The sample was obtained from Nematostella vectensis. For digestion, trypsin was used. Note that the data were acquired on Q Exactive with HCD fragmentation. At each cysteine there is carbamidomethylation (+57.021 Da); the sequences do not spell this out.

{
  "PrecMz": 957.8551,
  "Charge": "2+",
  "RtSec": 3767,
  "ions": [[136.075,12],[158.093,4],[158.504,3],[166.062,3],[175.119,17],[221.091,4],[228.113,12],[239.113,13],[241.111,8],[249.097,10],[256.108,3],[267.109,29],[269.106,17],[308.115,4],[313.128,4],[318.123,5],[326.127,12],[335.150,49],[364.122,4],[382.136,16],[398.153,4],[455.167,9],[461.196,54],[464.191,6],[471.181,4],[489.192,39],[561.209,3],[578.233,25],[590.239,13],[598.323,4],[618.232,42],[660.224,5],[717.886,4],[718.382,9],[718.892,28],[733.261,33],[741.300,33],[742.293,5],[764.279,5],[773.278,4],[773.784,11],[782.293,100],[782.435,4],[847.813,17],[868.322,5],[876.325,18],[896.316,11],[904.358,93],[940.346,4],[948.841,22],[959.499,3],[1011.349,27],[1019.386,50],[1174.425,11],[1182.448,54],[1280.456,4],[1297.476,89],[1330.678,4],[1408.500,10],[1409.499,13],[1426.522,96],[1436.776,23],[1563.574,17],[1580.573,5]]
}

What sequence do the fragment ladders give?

Charge 2+ and m/z 957.8551 put the neutral mass of the precursor at 1913.696 Da.

y series from the C-terminal end, starting value H2O + H+ (19.018):
y1 175.119: +156.101 = R
y2 335.150: +160.031 = C(+57.02)
y3 464.191: +129.041 = E
y4 578.233: +114.042 = N
y5 741.300: +163.067 = Y
y6 904.358: +163.058 = Y
y7 1019.386: +115.028 = D
y8 1182.448: +163.062 = Y
y9 1297.476: +115.028 = D
y10 1426.522: +129.046 = E
y11 1563.574: +137.052 = H
Delta mass, final y ion to intact peptide (MH+): 351.13 = residues not identified by this step

b ions, from the N-terminus, starting at a proton (1.007):
b2 221.091: +220.084 = a gap (could be G + Y, in either order)
b4 489.192: +268.101 = a gap (could be H + M, in either order)
b5 618.232: +129.040 = E
b6 733.261: +115.029 = D
b7 896.316: +163.055 = Y
b8 1011.349: +115.033 = D
b9 1174.425: +163.076 = Y
b? 1580.573: +406.148 = residues not identified by this step
Last b ion to whole peptide (MH+, less water): 316.12 = a gap (could be C(+57.02) + R, in either order)

Given the precursor mass, the b ion at 221.091 and the y ion at 1563.574 break bonds that are 131.05 apart: M

Combined: [220.084]MHEDYDYYNECR. These steps give only the mass of each gap.

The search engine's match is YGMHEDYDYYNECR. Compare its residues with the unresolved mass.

220.084 Da is YG, whose residues add up to 220.085.
Whole peptide: calculated 1913.698 Da, measured 1913.696.

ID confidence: secure
Ions assigned: 175.12 [y1], 335.15 [y2], 464.19 [y3], 578.23 [y4], 741.30 [y5], 904.36 [y6], 1019.39 [y7], 1182.45 [y8], 1297.48 [y9], 1426.52 [y10], 1563.57 [y11], 782.29 [y11^2], 847.81 [y12^2], 876.33 [y13^2], 221.09 [b2], 489.19 [b4], 618.23 [b5], 733.26 [b6], 896.32 [b7], 1011.35 [b8], 1174.43 [b9], 1580.57 [b12], 158.09 [y1-17], 318.12 [y2-17], 561.21 [y4-17], 1280.46 [y9-17], 1408.50 [y10-18], 1409.50 [y10-17], 773.28 [y11-18^2], 773.78 [y11-17^2], 471.18 [b4-18], 461.20 [a4], 590.24 [a5], 868.32 [a7], 948.84 [prec-18^2], 239.11 [int(HE-28)], 241.11 [int(MH-28)], 249.10 [int(HE-18)], 267.11 [int(HE)], 269.11 [int(MH)], 326.13 [int(GMH)], 364.12 [int(HED-18)], 382.14 [int(HED)], 455.17 [int(GMHE)], 136.08 [immonium Y]